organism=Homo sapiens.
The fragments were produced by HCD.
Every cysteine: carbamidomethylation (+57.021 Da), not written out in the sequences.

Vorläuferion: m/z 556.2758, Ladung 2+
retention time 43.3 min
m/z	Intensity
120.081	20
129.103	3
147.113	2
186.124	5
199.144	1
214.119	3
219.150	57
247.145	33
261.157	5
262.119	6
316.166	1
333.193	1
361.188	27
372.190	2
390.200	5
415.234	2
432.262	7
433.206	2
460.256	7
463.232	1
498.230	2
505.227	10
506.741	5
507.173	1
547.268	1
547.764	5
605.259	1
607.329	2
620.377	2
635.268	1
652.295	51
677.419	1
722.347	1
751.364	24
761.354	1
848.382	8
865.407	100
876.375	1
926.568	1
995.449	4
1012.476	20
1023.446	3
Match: VFNVFDENK
Reliability: near certain
Competing matches: none close
Modifications: none
Elemental formula: C51H74N12O16
Calculated monoisotopic mass: 1110.5346 Da
Mass error: +2.2 ppm
Backbone bonds with an ion: 8 of 8
Protein's organism: Homo sapiens
Measured neutral mass: 1110.537 Da
Residues the ladder does not order: none
Peak labels:
865.407 y7
219.150 a2
652.295 y5
247.145 b2
361.188 b3
751.364 y6
1012.476 y8
120.081 imm. F
505.227 y4
848.382 y7-NH3
432.262 a4
460.256 b4
262.119 int FN
186.124 int NV-CO
261.157 y2
506.741 y8 2+
390.200 y3
547.764 p-NH3 2+
995.449 y8-NH3
129.103 y1-H2O
214.119 int NV
607.329 b5
498.230 y8-NH3 2+
372.190 y3-H2O
147.113 y1
433.206 y7 2+
635.268 y5-NH3
547.268 p-H2O 2+
333.193 a3
722.347 b6